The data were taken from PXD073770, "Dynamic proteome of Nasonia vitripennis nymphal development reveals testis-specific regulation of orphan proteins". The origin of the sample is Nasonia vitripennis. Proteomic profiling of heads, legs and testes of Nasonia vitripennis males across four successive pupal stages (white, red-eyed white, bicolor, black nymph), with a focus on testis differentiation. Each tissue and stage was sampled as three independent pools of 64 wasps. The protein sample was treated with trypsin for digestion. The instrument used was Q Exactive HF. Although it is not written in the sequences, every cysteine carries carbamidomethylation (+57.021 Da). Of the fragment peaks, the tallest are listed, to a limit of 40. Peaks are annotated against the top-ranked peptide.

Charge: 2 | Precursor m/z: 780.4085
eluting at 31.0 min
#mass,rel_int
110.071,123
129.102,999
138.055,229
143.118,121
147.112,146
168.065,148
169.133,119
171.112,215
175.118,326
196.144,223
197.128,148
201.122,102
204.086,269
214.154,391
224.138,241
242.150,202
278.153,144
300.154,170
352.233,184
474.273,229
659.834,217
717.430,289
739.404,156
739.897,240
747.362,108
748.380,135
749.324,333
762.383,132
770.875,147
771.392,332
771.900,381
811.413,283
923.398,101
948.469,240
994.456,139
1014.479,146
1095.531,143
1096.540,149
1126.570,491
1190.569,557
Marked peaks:
- y1+ +K, 147.11
- y2+ +M, 278.15
- y4+ +PV, 474.27
- y9+, 994.46
- y11+ +PV, 1190.57
- y12++ +K, 659.83
- b2+ +QI, 242.15
- y1-H2O+, 129.10
- y11-CH4SO+, 1126.57
- b2-H2O+, 224.14
- b3-H2O+, 352.23
- a2+, 214.15
- precursor-NH3++, 771.90
Peptide: QIKPVAACAM[+15.9949]PVMK
Match confidence: confident, 99%
Modified residues: oxidation on M10
Chemical formula: C67H118N18O18S3
Precursor mass error: -0.6 ppm
Matched intensity: 46%
Backbone bonds with an ion: 6 of 13
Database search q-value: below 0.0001
Precursor neutral mass: 1558.802 Da
Order not shown by the fragments: Q1-I2, P4-V5, A6-M10, P11-V12